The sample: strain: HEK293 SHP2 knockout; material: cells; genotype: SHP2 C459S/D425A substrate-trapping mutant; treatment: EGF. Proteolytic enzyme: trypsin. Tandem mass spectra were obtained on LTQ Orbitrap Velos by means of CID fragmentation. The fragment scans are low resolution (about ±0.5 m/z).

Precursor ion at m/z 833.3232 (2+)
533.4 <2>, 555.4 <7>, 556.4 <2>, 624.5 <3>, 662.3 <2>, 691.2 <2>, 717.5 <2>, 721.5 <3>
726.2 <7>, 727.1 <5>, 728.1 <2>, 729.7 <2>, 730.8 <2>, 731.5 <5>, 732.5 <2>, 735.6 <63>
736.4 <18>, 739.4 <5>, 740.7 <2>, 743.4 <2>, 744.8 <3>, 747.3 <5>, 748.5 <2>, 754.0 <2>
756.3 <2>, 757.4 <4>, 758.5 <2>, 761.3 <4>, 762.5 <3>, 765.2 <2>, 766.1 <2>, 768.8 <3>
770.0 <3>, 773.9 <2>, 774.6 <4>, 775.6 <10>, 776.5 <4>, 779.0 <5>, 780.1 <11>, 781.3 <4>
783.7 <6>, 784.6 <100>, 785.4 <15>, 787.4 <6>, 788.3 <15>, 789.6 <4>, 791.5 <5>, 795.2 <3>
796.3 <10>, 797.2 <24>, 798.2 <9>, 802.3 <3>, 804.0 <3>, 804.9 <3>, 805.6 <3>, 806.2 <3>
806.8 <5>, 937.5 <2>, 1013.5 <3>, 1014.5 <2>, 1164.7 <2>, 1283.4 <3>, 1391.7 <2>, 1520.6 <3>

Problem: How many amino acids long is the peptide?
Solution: 13 residues.

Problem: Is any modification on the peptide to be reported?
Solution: Yes, the peptide carries phosphorylation on S6 and phosphorylation on S8.

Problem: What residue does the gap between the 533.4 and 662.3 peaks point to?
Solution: Peak-to-peak difference 128.9; matches glutamate (E), residue mass 129.0.

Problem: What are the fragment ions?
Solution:
y4 533.4
y5 662.3
y10 1283.4
b5 555.4
y6-H3PO4 731.5
y8-H3PO4 1013.5
b6-H3PO4 624.5
b7-H3PO4 739.4
p-H3PO4 2+ 784.6
b5 13C 556.4
y6-H3PO4 13C 732.5
y8-H3PO4 13C 1014.5

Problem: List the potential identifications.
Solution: RLLGDS[+79.9663]DS[+79.9663]EEEQK
How sure: 0.99